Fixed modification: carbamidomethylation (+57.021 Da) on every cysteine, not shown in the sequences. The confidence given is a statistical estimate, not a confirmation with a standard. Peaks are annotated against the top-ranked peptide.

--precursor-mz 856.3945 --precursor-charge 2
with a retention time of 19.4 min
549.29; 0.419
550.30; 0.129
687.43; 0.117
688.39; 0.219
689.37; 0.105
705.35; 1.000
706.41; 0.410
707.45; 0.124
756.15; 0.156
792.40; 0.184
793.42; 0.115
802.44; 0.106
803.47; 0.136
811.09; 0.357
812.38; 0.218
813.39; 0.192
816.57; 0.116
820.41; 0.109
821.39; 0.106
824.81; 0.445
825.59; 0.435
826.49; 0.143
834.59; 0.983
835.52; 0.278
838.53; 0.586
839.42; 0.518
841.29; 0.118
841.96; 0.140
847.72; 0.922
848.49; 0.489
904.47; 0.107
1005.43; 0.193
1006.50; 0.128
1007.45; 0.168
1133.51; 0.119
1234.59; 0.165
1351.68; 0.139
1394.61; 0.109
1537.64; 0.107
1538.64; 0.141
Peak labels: 549.29 y4, 550.30 y4 iso1, 687.43 y5-H2O, 688.39 y5-NH3, 689.37 y5-NH3 iso1, 705.35 y5, 706.41 y5 iso1, 756.15 y12 2+, 802.44 y6-H2O, 803.47 y6-NH3, 820.41 y6, 847.72 prec-H2O 2+, 904.47 y7-NH3, 1005.43 y8-NH3, 1006.50 y8-NH3 iso1, 1007.45 b9, 1133.51 y9-NH3, 1234.59 y10-NH3, 1351.68 b12, 1394.61 y11-NH3, 1537.64 b13
Matches:
1. SNVCTQTTDRSTWR | 99%
Modifications: only the fixed ones | Calculated monoisotopic mass: 1710.7744 Da | Precursor error: +0.0 ppm | Intensity explained: 47% | Backbone bonds with an ion: 6 of 13 | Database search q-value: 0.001 | Order taken from the database: S1-N2, V3-T8, S11-T12

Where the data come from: Conditions of this sample: run type: standard; material: synthetic tryptic peptide pool. Instrument = Orbitrap Fusion ETD; fragmentation = CID. Fragment m/z values are accurate only to about 0.5. The sample consists of synthetic peptides.